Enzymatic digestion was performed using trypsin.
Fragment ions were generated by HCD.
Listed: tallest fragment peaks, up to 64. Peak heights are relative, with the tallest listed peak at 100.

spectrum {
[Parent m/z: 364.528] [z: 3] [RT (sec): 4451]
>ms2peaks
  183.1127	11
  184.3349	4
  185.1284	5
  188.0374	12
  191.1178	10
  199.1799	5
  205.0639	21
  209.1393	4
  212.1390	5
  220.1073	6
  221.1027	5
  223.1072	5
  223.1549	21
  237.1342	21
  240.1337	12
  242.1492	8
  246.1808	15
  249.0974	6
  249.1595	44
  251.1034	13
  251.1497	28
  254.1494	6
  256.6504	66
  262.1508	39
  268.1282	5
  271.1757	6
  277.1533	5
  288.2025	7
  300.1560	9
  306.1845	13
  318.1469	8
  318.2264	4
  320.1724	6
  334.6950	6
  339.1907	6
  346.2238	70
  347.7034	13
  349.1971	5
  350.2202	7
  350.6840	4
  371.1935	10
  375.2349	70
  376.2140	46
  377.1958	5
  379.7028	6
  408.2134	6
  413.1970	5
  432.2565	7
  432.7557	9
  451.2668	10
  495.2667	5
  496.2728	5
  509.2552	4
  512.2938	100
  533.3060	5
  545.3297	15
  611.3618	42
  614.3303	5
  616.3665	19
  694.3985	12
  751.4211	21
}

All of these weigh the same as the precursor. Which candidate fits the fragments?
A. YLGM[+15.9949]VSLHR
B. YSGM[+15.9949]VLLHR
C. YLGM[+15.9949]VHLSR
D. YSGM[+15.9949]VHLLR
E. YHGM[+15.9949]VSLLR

C, which is YLGM[+15.9949]VHLSR. Matched b and y ions stand at 7 for A, 1 for B, 9 for C, 2 for D and 1 for E.

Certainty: confident, 99%
Peak annotations:
205.0639  internal GM[+15.9949]
209.1393  internal VH-CO
223.1549  internal HL-CO
237.1342  internal VH
249.1595  a2
251.1497  internal HL
256.6504  y4++
262.1508  y2
277.1533  b2
306.1845  y5++
318.1469  internal LGM[+15.9949]
347.7034  y6-CH4SO++
350.2202  internal VHL
371.1935  y6-NH3++
375.2349  y3
376.2140  y7-CH4SO++
379.7028  y6++
408.2134  y7++
495.2667  y4-NH3
512.2938  y4
611.3618  y5
694.3985  y6-CH4SO
751.4211  y7-CH4SO